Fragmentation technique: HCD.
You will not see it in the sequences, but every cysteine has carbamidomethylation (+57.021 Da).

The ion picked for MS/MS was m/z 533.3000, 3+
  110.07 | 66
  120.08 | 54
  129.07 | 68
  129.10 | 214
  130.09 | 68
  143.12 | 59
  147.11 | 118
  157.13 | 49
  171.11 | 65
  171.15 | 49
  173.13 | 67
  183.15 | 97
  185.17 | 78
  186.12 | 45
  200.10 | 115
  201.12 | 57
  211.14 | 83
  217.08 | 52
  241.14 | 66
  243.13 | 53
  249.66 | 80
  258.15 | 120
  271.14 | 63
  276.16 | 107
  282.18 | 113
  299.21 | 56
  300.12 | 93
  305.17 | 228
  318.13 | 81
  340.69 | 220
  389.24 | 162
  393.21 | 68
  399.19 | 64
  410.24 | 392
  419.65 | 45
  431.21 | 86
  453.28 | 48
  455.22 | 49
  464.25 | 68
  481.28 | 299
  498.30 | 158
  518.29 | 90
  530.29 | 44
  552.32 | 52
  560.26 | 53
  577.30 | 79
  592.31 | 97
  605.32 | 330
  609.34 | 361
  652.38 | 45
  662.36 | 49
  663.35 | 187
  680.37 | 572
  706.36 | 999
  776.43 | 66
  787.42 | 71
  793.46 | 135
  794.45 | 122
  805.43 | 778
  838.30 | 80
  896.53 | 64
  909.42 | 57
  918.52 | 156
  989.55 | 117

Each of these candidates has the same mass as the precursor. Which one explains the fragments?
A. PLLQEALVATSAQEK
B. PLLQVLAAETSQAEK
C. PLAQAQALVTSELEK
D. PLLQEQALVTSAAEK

C, namely PLAQAQALVTSELEK.

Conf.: very high, 99%
Peak assignments: y1-H2O (129.10), y1-NH3 (130.09), y1 (147.11), int VT-CO (173.13), a2 (183.15), int AQ (200.10), int VT (201.12), b2 (211.14), int SE (217.08), int EL (243.13), y2-H2O (258.15), int AQA (271.14), y2 (276.16), b3 (282.18), int TSE-H2O (300.12), int TSE (318.13), y3 (389.24), b4-NH3 (393.21), b4 (410.24), int TSEL (431.21), a5 (453.28), b5-NH3 (464.25), b5 (481.28), y4 (518.29), b6-NH3 (592.31), y5 (605.32), b6 (609.34), a7 (652.38), b7-H2O (662.36), b7-NH3 (663.35), b7 (680.37), y6 (706.36), b8-NH3 (776.43), y7-H2O (787.42), b8 (793.46), y7 (805.43), y8 (918.52), y9 (989.55)